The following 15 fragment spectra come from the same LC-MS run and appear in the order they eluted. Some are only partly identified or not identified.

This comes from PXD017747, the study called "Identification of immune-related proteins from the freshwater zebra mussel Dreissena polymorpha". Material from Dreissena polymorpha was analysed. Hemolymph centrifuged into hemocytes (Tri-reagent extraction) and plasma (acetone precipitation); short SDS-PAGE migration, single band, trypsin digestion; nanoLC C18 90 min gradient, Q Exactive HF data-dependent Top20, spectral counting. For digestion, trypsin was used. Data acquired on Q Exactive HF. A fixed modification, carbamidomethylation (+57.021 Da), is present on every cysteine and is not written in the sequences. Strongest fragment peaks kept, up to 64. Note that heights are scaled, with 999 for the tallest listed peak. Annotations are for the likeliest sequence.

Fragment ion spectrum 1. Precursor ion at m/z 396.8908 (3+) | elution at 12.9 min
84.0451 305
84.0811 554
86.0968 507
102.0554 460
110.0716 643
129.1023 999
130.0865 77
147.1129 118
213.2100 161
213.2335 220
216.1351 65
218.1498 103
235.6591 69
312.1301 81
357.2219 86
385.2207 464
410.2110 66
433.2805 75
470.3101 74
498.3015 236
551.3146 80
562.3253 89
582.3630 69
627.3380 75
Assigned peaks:
147.1129,y1+
218.1498,y2+
433.2805,y4+
562.3253,y5+
385.2207,b3+
498.3015,b4+
627.3380,b5+
129.1023,y1-H2O+
130.0865,y1-NH3+
357.2219,a3+
470.3101,a4+
84.0451,immonium E-H2O
84.0811,immonium K-NH3
86.0968,immonium L/I
102.0554,immonium E
Ranking:
#1 LRDIEESKAK [good]
Calculated monoisotopic mass: 1187.6510 Da
Cleavages seen: 6 of 9
Species: Dreissena polymorpha

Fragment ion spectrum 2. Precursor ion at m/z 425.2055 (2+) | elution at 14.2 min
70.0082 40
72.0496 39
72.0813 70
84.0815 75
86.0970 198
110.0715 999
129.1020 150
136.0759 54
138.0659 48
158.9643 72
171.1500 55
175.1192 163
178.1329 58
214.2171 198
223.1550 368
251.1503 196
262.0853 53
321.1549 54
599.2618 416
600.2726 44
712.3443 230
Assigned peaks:
599.2618,y5+
712.3443,y6+
251.1503,b2+
223.1550,a2+
72.0813,immonium V
86.0970,immonium L/I
110.0715,immonium H
Ranking:
#1 HLPVSHC [speculative]

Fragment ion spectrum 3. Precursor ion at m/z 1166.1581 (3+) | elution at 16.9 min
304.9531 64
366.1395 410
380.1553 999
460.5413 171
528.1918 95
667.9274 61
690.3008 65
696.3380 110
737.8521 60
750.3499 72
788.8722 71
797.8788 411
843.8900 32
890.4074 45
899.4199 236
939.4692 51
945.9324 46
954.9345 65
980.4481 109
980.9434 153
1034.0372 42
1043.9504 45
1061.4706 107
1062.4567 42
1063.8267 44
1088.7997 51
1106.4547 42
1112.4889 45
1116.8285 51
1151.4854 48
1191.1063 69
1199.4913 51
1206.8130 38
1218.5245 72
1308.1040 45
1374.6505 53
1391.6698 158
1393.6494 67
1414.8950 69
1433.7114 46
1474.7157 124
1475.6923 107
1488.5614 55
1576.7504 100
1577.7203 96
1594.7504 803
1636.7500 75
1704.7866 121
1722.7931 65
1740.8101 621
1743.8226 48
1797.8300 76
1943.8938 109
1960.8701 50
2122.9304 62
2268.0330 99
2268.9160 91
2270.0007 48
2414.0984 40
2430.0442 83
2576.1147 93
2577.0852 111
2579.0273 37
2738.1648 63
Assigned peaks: none made
Ranking: no confident match

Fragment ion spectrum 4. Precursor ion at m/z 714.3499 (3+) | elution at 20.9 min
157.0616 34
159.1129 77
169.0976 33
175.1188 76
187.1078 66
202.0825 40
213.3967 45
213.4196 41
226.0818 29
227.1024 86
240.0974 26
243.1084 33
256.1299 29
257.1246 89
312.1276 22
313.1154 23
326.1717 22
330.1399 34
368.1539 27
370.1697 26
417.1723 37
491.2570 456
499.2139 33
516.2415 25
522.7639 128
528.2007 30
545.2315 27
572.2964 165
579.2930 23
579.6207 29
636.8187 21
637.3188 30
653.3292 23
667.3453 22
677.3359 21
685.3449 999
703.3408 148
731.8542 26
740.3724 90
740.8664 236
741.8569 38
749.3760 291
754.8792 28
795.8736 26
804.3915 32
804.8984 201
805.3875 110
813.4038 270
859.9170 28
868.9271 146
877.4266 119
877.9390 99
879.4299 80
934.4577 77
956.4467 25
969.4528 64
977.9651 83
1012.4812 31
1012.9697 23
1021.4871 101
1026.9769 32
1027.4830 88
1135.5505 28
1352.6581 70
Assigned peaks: none made
Ranking: unidentified

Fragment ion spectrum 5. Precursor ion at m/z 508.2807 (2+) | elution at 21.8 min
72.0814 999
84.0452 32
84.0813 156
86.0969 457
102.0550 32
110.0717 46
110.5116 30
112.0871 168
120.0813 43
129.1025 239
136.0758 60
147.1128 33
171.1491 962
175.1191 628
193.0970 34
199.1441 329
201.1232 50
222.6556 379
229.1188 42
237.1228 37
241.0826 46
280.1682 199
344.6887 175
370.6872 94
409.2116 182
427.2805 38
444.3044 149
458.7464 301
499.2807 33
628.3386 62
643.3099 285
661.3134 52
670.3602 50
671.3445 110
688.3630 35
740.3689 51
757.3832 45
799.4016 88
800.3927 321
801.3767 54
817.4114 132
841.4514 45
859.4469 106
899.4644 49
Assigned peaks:
175.1191,y1+
444.3044,y3+
280.1682,y4++
688.3630,y5+
344.6887,y5++
817.4114,y6+
409.2116,y6++
458.7464,y7++
199.1441,b2+
841.4514,b7+
427.2805,y3-NH3+
670.3602,y5-H2O+
671.3445,y5-NH3+
799.4016,y6-H2O+
800.3927,y6-NH3+
899.4644,y7-NH3+
171.1491,a2+
499.2807,p-H2O++
201.1232,internal VE-CO
229.1188,internal VE
72.0814,immonium V
84.0452,immonium E-H2O
86.0969,immonium L/I
102.0550,immonium E
112.0871,immonium R-NH3
Ranking:
#1 VVEEDLRR [good]
Calculated monoisotopic mass: 1014.5458 Da
Cleavages seen: 6 of 7
Species: Dreissena polymorpha

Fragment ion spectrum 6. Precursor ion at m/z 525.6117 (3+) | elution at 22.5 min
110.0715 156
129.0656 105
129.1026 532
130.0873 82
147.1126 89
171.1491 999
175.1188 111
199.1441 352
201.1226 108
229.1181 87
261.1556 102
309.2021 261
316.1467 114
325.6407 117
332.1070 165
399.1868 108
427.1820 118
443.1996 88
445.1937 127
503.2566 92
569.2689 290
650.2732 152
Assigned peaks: none made
Ranking: not identified

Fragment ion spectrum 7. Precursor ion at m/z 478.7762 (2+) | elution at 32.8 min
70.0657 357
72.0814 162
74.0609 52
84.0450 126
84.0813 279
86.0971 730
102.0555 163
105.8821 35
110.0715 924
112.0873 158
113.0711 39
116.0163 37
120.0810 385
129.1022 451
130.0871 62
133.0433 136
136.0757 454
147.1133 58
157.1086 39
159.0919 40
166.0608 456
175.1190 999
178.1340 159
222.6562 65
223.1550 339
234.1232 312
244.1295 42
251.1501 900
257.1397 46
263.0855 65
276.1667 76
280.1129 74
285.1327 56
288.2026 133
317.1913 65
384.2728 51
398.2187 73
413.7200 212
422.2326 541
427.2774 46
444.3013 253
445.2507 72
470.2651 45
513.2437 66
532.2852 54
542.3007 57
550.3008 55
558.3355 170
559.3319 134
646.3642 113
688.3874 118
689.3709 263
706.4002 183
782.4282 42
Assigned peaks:
175.1190,y1+
444.3013,y3+
559.3319,y4+
706.4002,y5+
422.2326,y6++
251.1501,b2+
398.2187,b3+
513.2437,b4+
782.4282,b6+
157.1086,y1-H2O+
427.2774,y3-NH3+
542.3007,y4-NH3+
688.3874,y5-H2O+
689.3709,y5-NH3+
413.7200,y6-NH3++
223.1550,a2+
470.2651,p-NH3++
257.1397,internal HF-CO
285.1327,internal HF
532.2852,internal FDIR
86.0971,immonium L/I
110.0715,immonium H
112.0873,immonium R-NH3
120.0810,immonium F
Ranking:
#1 LHFDIRR [good]
Calculated monoisotopic mass: 955.5352 Da
Cleavages seen: 5 of 6
Species: Dreissena polymorpha

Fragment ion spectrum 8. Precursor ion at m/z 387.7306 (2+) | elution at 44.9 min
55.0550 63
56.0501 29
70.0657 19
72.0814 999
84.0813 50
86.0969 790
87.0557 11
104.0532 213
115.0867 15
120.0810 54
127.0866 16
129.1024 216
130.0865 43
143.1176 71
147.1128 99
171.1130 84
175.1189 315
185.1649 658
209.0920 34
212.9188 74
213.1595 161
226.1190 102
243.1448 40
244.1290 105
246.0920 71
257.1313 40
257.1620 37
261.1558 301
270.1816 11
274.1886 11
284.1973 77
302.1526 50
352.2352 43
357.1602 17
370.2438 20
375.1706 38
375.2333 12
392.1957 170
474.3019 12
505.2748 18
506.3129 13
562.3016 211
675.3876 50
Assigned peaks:
147.1128,y1+
261.1558,y2+
392.1957,y3+
505.2748,y4+
562.3016,y5+
675.3876,y6+
213.1595,b2+
270.1816,b3+
129.1024,y1-H2O+
130.0865,y1-NH3+
243.1448,y2-H2O+
244.1290,y2-NH3+
375.1706,y3-NH3+
185.1649,a2+
143.1176,internal LG-CO
171.1130,internal LG
246.0920,internal MN
284.1973,internal LGL
302.1526,internal GLM
72.0814,immonium V
84.0813,immonium K-NH3
86.0969,immonium L/I
87.0557,immonium N
104.0532,immonium M
Ranking:
#1 VLGLMNK [good]
Calculated monoisotopic mass: 773.4469 Da
Cleavages seen: 6 of 6
Species: Dreissena polymorpha

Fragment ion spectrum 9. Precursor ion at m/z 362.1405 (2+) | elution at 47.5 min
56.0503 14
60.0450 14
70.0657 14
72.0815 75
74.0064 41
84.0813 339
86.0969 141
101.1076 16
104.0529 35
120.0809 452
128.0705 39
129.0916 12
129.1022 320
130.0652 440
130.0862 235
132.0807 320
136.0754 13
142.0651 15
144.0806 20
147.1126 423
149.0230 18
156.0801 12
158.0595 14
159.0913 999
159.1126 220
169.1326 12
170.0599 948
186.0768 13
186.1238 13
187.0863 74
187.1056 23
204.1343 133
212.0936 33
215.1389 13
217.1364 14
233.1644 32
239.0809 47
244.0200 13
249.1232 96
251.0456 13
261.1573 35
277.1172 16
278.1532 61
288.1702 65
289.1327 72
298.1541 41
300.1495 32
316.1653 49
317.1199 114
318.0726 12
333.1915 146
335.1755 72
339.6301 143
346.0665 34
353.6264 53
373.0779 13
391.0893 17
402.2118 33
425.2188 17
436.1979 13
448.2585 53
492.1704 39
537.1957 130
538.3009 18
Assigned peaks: none made
Ranking: no peptide assigned

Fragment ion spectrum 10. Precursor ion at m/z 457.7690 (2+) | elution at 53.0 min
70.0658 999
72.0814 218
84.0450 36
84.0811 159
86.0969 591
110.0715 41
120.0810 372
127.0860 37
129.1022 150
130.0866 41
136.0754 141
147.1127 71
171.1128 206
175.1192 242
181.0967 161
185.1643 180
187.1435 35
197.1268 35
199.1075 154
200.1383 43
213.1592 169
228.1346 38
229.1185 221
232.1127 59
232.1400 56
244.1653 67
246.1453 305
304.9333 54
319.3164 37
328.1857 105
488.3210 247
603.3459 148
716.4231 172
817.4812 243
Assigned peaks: none made
Ranking: unidentified

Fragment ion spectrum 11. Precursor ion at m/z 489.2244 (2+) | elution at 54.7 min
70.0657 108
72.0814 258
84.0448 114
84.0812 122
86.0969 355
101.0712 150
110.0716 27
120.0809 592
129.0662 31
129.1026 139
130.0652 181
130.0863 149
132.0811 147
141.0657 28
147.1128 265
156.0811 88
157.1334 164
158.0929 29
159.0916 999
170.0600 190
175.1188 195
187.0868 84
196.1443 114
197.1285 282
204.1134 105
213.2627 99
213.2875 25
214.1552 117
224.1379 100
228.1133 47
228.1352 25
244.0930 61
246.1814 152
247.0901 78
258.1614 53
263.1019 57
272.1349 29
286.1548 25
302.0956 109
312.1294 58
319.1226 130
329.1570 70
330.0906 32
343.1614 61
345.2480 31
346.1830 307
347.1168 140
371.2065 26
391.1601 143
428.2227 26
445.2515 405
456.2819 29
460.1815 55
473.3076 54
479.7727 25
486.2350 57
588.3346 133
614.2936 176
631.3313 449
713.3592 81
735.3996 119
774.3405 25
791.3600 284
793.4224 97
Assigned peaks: none made
Ranking: no confident match

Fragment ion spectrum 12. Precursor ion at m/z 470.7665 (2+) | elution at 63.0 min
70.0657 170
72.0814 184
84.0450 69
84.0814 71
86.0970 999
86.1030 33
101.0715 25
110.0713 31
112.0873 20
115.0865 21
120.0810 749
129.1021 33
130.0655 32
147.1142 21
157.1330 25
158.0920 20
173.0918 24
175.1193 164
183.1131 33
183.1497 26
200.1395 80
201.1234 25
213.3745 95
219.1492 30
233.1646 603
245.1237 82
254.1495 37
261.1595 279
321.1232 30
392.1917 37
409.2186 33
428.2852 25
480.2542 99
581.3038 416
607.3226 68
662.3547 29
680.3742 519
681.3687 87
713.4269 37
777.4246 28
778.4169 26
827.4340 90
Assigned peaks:
175.1193,y1+
409.2186,y3+
480.2542,y4+
581.3038,y5+
680.3742,y6+
827.4340,y7+
261.1595,b2+
158.0920,y1-NH3+
245.1237,y2-NH3+
392.1917,y3-NH3+
662.3547,y6-H2O+
233.1646,a2+
173.0918,internal TA
183.1131,internal VT-H2O
201.1234,internal VT
72.0814,immonium V
86.0970,immonium L/I
112.0873,immonium R-NH3
120.0810,immonium F
Ranking:
#1 LFVTAFSR [good]
Calculated monoisotopic mass: 939.5178 Da
Cleavages seen: 6 of 7
Species: Dreissena polymorpha

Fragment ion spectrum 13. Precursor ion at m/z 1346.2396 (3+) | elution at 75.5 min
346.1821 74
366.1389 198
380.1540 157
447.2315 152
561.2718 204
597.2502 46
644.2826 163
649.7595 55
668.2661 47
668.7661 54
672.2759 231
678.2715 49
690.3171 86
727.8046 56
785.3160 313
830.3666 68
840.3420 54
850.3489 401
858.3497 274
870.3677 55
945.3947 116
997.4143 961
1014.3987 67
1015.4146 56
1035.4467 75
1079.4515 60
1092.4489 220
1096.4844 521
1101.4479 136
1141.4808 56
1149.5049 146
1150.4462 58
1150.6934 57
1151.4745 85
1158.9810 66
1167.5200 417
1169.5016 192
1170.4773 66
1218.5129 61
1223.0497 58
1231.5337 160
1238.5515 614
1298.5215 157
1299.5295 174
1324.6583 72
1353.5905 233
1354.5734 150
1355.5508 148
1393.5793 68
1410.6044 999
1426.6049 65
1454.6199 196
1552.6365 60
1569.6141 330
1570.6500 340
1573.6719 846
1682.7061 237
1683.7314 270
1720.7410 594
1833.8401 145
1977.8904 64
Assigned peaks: none made
Ranking: unknown

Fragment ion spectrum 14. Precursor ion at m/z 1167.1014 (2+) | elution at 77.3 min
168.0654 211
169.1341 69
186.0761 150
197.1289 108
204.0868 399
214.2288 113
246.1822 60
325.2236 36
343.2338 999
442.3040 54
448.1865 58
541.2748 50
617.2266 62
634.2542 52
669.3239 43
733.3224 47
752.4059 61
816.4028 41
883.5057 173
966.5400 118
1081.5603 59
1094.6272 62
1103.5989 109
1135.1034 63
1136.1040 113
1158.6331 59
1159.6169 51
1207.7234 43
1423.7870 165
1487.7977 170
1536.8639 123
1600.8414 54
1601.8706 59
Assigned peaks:
246.1822,y2+
343.2338,y3+
442.3040,y4+
883.5057,y8+
1158.6331,y10+
1487.7977,y13+
634.2542,b6+
733.3224,b7+
325.2236,y3-H2O+
966.5400,y9-CH4SO+
1207.7234,y11-CH4SO+
617.2266,b6-NH3+
669.3239,b7-CH4SO+
1135.1034,p-CH4SO++
169.1341,internal VP-CO
197.1289,internal VP
448.1865,internal SNM[+15.9949]V
541.2748,internal PTGWV
Ranking:
#1 DGISNM[+15.9949]VISEIKM[+15.9949]PTGWVPVK [good]
Calculated monoisotopic mass: 2332.1807 Da
Cleavages seen: 8 of 20
Species: Dreissena polymorpha

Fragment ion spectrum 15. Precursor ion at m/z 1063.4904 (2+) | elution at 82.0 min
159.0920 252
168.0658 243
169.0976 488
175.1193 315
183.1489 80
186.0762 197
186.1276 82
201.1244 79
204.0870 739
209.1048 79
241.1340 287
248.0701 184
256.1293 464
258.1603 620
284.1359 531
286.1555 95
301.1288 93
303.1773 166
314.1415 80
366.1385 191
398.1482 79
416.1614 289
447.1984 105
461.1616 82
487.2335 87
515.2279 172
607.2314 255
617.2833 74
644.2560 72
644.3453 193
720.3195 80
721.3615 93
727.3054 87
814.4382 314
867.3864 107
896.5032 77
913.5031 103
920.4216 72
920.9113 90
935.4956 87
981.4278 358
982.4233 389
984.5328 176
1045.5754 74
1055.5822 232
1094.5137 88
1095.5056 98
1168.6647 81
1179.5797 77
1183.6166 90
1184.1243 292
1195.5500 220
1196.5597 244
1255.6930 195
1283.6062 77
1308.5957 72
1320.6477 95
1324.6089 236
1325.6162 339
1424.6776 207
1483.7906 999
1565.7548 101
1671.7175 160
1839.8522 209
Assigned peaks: none made
Ranking: not identified
Several fragments fit a peptide of similar m/z: WVPASCVETINFLCYHAG, 2+, precursor 1062.49. Ions: y3+ 284.1359, b2+ 286.1555, y4+ 447.1984, y5+ 607.2314, y7+ 867.3864, y8+ 981.4278, y9+ 1094.5137, y10+ 1195.5500